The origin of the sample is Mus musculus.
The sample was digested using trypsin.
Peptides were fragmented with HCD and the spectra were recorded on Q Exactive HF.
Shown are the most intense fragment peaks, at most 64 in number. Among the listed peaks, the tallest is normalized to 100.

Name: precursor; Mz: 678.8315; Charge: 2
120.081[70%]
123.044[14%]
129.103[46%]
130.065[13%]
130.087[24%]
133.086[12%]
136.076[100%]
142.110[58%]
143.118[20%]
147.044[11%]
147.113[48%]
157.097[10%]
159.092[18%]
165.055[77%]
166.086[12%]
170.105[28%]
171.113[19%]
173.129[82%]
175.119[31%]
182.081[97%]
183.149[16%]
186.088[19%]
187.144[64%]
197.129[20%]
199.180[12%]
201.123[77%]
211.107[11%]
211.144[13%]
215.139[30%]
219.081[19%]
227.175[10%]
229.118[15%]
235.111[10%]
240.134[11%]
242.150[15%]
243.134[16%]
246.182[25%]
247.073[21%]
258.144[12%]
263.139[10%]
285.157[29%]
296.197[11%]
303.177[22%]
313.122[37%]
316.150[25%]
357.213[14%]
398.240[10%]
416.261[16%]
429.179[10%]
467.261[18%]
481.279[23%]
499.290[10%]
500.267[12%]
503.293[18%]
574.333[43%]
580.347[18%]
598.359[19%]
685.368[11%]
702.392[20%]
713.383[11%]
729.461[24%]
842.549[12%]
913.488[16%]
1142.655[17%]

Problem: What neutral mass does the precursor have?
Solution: Take the m/z, subtract 1.00728, multiply what remains by 2, and you get 1355.648 Da.

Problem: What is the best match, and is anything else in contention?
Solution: TVVGQITVDMMY (confidence 0.98)

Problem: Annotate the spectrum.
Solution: imm Y (136.076), y1 (182.081), a2 (173.129), b2 (201.123), y2 (313.122), int(VGQ) (285.157), int(TVD) (316.150), b6 (598.359), b5-H2O (467.261), b6-H2O (580.347), b4 (357.213), int(VGQI) (398.240)

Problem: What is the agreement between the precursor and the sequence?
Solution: A theoretical m/z of 678.8305 puts the error at +1.4 ppm.

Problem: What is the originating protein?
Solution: Citrate synthase, mitochondrial (Cs, Q9CZU6), residues 58 to 69 (shared; other genes: 1).

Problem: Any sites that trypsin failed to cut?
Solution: Missed sites: 0.